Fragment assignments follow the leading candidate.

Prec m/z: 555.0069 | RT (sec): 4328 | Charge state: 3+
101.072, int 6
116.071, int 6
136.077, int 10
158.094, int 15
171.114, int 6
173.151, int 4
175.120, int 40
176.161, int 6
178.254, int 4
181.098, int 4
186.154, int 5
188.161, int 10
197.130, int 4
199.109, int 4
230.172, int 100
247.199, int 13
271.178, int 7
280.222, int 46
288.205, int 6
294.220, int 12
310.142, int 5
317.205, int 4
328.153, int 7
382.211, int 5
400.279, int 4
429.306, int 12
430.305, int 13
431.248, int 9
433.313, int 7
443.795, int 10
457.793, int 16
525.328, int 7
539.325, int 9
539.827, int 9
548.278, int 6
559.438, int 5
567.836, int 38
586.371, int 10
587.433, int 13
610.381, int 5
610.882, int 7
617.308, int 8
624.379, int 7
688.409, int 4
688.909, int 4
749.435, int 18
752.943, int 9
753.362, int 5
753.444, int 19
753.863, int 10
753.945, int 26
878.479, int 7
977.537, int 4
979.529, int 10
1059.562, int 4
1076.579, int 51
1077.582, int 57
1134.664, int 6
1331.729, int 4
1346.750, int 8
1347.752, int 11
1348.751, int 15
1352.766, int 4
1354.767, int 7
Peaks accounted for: y1 at 175.120 | y2 at 288.205 | y5 at 586.371 | y6 at 749.435 | y7 at 878.479 | y8 at 979.529 | y9 at 1076.579 | b1 at 587.433 | b1++ at 294.220 | b4++ at 457.793 | b5++ at 539.325 | b6 at 1134.664 | b6++ at 567.836 | b7++ at 624.379 | b8++ at 688.409 | y1-NH3 at 158.094 | y2-NH3 at 271.178 | y9-NH3 at 1059.562 | a1 at 559.438 | int. PTE-H2O at 310.142 | int. PTE at 328.153 | imm(Q) at 101.072 | imm(Y) at 136.077 | cleaved tag at 230.172 | b5++ iso1 at 539.827 | b8++ iso1 at 688.909 | y9 iso1 at 1077.582
Top candidate: (tmt)-K(tmt)PTEYGIQLR (99%)
Modifications: a TMT 6/10/11-plex tag on the N-terminus and a TMT 6/10/11-plex tag on K1 | Formula: C70[13C]8H129N17[15N]2O20 | Intensity explained: 59% | Bond coverage: 9 of 9 | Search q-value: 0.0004 | Protein match: Small ribosomal subunit protein uS4 (rpsD, B8G1Z3) | Protein positions: 50-59

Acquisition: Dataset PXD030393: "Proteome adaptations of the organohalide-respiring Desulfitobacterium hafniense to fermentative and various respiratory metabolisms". This sample is of Desulfitobacterium hafniense DCB-2 origin. Experimental condition: strain: DCB-2; material: cells; extract: OFF-Gel peptide fraction; fraction: 12. Enzyme used for proteolysis: trypsin. The instrument was Orbitrap Fusion Lumos, and the fragmentation method was HCD.